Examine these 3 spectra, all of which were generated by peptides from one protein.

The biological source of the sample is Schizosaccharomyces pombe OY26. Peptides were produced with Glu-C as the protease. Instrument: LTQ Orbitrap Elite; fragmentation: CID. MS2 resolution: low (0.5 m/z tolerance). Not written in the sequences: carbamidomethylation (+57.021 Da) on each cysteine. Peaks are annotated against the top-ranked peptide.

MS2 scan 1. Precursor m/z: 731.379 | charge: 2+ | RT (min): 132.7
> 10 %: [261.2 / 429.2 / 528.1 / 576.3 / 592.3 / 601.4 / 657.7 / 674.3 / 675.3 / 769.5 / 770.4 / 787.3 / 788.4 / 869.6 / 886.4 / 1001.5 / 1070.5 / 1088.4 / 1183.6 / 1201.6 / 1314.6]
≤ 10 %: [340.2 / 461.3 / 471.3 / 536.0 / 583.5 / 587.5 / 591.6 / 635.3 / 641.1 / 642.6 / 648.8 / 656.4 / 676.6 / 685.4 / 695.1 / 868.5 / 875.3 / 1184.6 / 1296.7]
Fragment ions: 261.2 (y2); 461.3 (y4); 576.3 (y5); 674.3 (b6); 675.3 (y6); 769.5 (b7-H2O); 770.4 (b7-NH3 or y7-H2O); 787.3 (b7); 788.4 (y7); 868.5 (b8-H2O); 869.6 (b8-NH3); 875.3 (y8); 886.4 (b8); 1001.5 (b9); 1070.5 (b10-H2O); 1088.4 (b10); 1183.6 (b11-H2O); 1201.6 (b11); 1296.7 (b12-H2O); 1314.6 (b12)
Putative peptide: LIDMNSIVDSLIE
Certainty: secure

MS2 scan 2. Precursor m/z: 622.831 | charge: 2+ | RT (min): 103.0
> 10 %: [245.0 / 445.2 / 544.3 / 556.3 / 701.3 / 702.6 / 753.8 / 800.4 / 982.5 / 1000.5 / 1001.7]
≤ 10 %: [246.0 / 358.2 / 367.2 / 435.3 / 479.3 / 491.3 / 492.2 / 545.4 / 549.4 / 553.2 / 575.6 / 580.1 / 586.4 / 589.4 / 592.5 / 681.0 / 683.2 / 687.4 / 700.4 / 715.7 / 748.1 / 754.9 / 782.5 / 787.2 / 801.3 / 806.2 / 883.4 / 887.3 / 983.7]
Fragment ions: 245.0 (y2); 358.2 (y3); 445.2 (y4); 544.3 (y5); 545.4 (y5 M+1); 683.2 (b7-H2O); 700.4 (y7); 701.3 (b7); 787.2 (y8); 800.4 (b8); 801.3 (b8 M+1); 887.3 (b9); 982.5 (b10-H2O); 1000.5 (b10)
Putative peptide: LLCASGVVSLPE
Certainty: secure

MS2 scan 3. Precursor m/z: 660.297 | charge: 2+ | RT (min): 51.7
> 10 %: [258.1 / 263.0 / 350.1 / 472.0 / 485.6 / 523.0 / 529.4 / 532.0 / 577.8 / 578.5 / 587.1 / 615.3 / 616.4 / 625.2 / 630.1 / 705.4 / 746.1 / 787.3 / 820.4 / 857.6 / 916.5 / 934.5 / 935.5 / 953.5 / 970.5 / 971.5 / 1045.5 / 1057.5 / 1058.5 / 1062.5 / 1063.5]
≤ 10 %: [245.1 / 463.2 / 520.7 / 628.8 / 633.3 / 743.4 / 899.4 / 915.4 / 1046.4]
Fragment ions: 245.1 (y2-H2O); 258.1 (b2); 263.0 (y2); 350.1 (y3); 463.2 (y4); 529.4 (b9^2+); 532.0 (y9^2+); 587.1 (b10^2+); 615.3 (b5); 705.4 (y6); 743.4 (b6); 820.4 (y7); 934.5 (y8); 935.5 (y8 M+1); 953.5 (b8-NH3); 970.5 (b8); 971.5 (b8 M+1); 1045.5 (y9-NH3); 1046.4 (y9-NH3 M+1); 1057.5 (b9); 1058.5 (b9 M+1); 1062.5 (y9); 1063.5 (y9 M+1)
Putative peptide: AWQNDKNISDE
Certainty: secure

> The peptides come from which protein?
Glutamate synthase [NADH] (glt1, Q9C102).